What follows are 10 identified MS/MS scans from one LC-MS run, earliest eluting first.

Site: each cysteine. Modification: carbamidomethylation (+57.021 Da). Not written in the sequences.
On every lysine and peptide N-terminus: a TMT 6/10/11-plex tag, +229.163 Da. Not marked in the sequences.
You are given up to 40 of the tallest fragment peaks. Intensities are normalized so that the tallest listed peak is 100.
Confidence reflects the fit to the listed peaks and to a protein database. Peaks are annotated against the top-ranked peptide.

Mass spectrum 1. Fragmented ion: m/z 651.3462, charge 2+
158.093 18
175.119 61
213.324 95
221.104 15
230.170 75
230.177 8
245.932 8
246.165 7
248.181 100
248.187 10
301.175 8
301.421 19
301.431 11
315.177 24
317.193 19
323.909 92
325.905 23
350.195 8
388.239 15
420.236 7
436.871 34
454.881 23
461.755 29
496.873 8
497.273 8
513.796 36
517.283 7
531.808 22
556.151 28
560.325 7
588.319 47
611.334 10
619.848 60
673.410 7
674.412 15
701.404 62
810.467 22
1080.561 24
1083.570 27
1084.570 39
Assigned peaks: 230.17 intact tag; 701.40 b5; 175.12 y1; 588.32 b4; 317.19 y3; 158.09 y1-NH3; 388.24 a2; 560.33 a4; 673.41 a5; 517.28 b3
Shortlist:
1. GETALHM(ox)AAR (0.98)

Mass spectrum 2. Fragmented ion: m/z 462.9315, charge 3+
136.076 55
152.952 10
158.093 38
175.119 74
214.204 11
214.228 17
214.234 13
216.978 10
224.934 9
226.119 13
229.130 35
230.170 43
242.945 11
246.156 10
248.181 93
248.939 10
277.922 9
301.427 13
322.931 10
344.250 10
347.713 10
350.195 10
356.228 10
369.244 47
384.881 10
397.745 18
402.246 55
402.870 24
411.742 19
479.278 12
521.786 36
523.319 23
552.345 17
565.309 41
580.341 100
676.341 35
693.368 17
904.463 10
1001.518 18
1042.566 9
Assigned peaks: 580.34 b4-NH3; 175.12 y1; 402.25 y4; 136.08 immonium Y; 230.17 intact tag; 565.31 y5; 158.09 y1-NH3; 521.79 b8++; 229.13 y2-NH3; 676.34 y6-NH3; 523.32 b3-NH3; 411.74 b6++; 1001.52 y10; 693.37 y6; 226.12 int. PQ; 904.46 y9; 246.16 y2; 347.71 b5++; 1042.57 b8
Shortlist:
1. RPGGPQYGVAR (0.99)

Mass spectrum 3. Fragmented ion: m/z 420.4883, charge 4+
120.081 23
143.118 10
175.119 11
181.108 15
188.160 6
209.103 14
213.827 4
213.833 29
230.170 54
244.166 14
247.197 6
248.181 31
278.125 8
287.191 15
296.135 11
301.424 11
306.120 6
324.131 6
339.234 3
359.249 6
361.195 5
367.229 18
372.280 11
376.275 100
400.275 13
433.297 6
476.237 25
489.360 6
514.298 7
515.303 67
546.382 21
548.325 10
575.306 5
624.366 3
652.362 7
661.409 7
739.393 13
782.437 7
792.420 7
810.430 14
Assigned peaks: 376.28 y1; 515.30 b3; 230.17 intact tag; 546.38 y3; 287.19 b1; 181.11 int. AH-CO; 209.10 int. AH; 810.43 b6; 739.39 b5; 400.28 b2; 372.28 a2; 296.14 int. HSA; 278.13 int. HSA-H2O; 661.41 y4; 792.42 b6-H2O; 782.44 a6; 652.36 b4; 489.36 y2; 359.25 y1-NH3; 324.13 int. HAD; 361.20 b5-H2O++; 624.37 a4
Shortlist:
1. GIDHSAHADGIK (0.99)

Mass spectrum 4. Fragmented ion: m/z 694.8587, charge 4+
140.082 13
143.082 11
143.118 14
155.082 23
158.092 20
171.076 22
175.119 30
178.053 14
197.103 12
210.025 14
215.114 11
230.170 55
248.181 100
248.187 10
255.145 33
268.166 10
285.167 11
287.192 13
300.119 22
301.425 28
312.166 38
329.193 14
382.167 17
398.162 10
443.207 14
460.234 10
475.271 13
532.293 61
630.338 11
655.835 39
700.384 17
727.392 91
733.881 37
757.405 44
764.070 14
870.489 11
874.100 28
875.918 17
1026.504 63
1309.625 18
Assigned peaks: 727.39 y7; 1026.50 y10; 532.29 b4; 230.17 intact tag; 757.41 b7; 655.84 y13++; 312.17 y3-NH3; 733.88 b14++; 255.15 y2-NH3; 175.12 y1; 155.08 int. GP; 300.12 int. P(ox)GE; 171.08 int. P(ox)G; 158.09 y1-NH3; 700.38 b6; 875.92 y18++; 329.19 y3; 443.21 y4-NH3; 287.19 b1; 475.27 b3; 870.49 b8; 143.08 int. P(ox)G-CO; 285.17 int. AGR; 630.34 y6; 268.17 int. PGL; 460.23 y4
Shortlist:
1. GSTGPAGIRGPNGDAGRP(ox)GEPGLMGPR (0.98)

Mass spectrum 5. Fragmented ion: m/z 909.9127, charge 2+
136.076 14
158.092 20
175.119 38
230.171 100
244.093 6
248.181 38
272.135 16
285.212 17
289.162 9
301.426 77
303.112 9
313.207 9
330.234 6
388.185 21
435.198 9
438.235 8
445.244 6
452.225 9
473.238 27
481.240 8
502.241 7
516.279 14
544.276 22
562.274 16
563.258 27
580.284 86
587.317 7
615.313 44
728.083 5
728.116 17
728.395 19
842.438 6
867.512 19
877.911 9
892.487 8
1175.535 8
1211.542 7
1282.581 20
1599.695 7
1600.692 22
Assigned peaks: 230.17 intact tag; 580.28 y5; 615.31 b4-CH4SO; 175.12 y1; 563.26 y5-NH3; 473.24 b2-CH4SO; 544.28 b3-CH4SO; 158.09 y1-NH3; 1282.58 y12; 728.40 b5-CH4SO; 272.14 y3-NH3; 136.08 immonium Y; 452.23 y4; 435.20 y4-NH3; 303.11 int. CAA; 289.16 y3; 877.91 prec-CH4SO++; 1175.54 b9-CH4SO; 1211.54 y11; 842.44 b6-CH4SO
Shortlist:
1. M(ox)CAALNSMDQYGGR (0.90)

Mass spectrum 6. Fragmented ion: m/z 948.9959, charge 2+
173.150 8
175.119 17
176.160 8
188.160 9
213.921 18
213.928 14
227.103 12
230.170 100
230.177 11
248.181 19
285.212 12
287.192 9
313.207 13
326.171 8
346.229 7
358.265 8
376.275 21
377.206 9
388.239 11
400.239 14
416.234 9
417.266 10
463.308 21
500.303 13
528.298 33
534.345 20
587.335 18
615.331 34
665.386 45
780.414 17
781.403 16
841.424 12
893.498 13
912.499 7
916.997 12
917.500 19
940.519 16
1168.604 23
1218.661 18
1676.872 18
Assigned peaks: 230.17 intact tag; 665.39 y4; 615.33 b4-CH4SO; 528.30 b3-CH4SO; 1168.60 b9-CH4SO; 463.31 y2; 376.28 y1; 534.35 y3; 917.50 prec-CH4SO++ iso1; 1218.66 y9; 780.41 y5; 400.24 b2-CH4SO; 893.50 y6; 917.00 prec-CH4SO++; 841.42 b6-CH4SO; 377.21 b1; 326.17 int. PEV; 358.27 y1-H2O
Shortlist:
1. M(ox)SQSPEVLDMASK (0.99)

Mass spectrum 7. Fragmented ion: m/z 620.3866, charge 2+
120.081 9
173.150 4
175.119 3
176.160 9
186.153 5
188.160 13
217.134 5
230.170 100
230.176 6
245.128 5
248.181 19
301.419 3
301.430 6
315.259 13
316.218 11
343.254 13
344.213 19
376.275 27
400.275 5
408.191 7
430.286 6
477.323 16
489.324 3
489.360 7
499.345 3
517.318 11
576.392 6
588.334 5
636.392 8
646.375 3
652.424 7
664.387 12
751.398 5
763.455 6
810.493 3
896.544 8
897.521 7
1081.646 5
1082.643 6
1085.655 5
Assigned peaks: 230.17 intact tag; 376.28 y1; 477.32 y2; 315.26 a1; 343.25 b1; 664.39 b4; 517.32 b3; 120.08 immonium F; 636.39 a4; 897.52 y6; 430.29 b2; 576.39 y3; 763.46 b5; 489.32 a3; 810.49 y5; 646.38 b4-H2O
Shortlist:
1. LSSFVTK (0.90)

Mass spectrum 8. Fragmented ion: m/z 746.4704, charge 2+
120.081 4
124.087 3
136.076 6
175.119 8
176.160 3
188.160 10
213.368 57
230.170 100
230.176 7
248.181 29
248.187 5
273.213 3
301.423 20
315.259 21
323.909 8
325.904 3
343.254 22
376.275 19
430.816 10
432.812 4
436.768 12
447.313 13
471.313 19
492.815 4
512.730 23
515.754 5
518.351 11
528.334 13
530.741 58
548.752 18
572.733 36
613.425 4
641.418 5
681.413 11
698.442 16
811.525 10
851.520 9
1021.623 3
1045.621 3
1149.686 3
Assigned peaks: 230.17 intact tag; 343.25 b1; 315.26 a1; 376.28 y1; 471.31 b2; 698.44 b5; 447.31 y2; 528.33 b3; 681.41 y4; 518.35 y3; 811.53 b6; 851.52 y6; 136.08 immonium Y; 641.42 b4; 613.43 a4; 1021.62 y8; 1045.62 b8; 1149.69 y9
Shortlist:
1. IQGLGLYAAK (0.99)

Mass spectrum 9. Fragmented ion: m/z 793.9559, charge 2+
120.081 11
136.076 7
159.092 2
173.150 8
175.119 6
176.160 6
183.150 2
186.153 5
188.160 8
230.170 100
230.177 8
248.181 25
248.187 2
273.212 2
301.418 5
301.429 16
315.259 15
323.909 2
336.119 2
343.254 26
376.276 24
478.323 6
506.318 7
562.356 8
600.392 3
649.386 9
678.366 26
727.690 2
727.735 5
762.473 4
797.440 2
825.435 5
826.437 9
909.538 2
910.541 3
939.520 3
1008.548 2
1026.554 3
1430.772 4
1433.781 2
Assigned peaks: 230.17 intact tag; 343.25 b1; 678.37 b4; 376.28 y1; 315.26 a1; 120.08 immonium F; 649.39 y3; 562.36 y2; 506.32 b2; 136.08 immonium Y; 478.32 a2; 825.44 b5; 762.47 y4; 336.12 int. YGD; 159.09 immonium W; 797.44 a5; 909.54 y5
Shortlist:
1. LYGDFLSWK (0.99)

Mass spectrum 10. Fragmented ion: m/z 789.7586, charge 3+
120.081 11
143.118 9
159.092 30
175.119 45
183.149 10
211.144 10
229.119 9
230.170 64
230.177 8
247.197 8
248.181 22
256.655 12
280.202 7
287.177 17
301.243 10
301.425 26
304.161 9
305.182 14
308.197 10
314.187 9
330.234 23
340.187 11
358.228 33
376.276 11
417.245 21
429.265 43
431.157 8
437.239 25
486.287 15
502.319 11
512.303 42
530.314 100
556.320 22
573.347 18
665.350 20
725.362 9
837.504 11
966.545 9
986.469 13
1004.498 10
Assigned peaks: 530.31 b3; 230.17 intact tag; 175.12 y1; 429.27 b2; 512.30 b3-H2O; 358.23 b1; 159.09 immonium W; 437.24 int. PPIE; 330.23 a1; 556.32 y4-NH3; 665.35 int. PPIELD; 573.35 y4; 287.18 y4++; 986.47 y7-NH3; 502.32 a3; 837.50 b6; 340.19 int. PIE; 211.14 int. PI; 308.20 int. PPI; 183.15 int. PI-CO; 229.12 int. LD; 966.55 b7; 304.16 y2; 431.16 int. WED
Shortlist:
1. QATPPIELDAVWEDIRER (0.90)

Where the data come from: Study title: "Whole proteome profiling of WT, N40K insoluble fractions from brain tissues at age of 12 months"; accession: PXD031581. The analysed material came from Mus musculus. Sample details: run type: fraction series; material: hippocampus; time: 12 months of age; extract: RIPA-insoluble fraction (8 M urea, 2% SDS); tmt mix: wild type and N40K transgenic; fraction: 36. Protease for the digest: trypsin. Instrument: Q Exactive HF; fragmentation: HCD.